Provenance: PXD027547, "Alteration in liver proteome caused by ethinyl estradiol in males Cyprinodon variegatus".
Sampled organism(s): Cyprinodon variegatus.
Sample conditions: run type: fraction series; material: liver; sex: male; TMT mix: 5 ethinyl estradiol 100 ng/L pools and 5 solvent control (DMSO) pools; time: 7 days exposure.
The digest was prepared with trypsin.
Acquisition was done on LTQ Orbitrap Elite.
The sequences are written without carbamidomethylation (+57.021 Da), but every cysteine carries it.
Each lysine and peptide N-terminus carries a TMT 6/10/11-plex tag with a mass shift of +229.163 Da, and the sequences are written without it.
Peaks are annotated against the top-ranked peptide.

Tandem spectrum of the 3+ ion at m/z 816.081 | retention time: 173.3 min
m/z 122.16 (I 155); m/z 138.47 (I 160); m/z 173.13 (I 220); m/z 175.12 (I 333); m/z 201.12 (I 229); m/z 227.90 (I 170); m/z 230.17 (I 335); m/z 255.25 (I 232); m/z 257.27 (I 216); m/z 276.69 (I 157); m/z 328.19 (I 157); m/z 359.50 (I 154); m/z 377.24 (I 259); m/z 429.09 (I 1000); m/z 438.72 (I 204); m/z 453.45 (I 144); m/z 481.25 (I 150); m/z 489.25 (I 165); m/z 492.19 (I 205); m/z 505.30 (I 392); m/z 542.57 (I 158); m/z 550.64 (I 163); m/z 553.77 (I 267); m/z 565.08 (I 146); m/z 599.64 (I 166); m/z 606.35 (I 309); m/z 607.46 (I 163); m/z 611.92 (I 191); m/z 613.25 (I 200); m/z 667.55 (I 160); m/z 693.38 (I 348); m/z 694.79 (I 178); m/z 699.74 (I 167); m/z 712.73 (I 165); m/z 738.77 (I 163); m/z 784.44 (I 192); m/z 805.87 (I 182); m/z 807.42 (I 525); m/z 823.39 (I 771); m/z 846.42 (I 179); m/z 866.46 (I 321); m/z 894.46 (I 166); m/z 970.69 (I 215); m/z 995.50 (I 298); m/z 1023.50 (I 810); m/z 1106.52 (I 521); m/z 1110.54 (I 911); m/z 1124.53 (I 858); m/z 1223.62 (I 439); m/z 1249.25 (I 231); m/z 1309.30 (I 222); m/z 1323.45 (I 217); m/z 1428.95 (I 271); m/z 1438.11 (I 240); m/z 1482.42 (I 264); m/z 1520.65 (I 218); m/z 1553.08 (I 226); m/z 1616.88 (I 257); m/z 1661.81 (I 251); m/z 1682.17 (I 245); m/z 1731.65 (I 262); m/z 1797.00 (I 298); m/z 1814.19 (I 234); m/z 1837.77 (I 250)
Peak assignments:
175.12 y1 +R
823.39 y6
1110.54 y9 +SSL
377.24 b1 +F
505.30 b2 +Q
606.35 b3 +T
693.38 b4 +S
807.42 b5 +N
894.46 b6 +S
1023.50 b7 +E
1124.53 b8 +T
1223.62 b9 +V
1106.52 b8-18
866.46 a6
995.50 a7
230.17 whole tag
Best hit: FQTSNSETVLSSLEQYVER (confident)
PTMs: only the fixed ones
Chemical formula: C103[13C]4H169N26[15N]O38
Theoretical neutral mass: 2445.2226 Da
Share of listed intensity explained: 42%
Bond coverage: 12 of 18
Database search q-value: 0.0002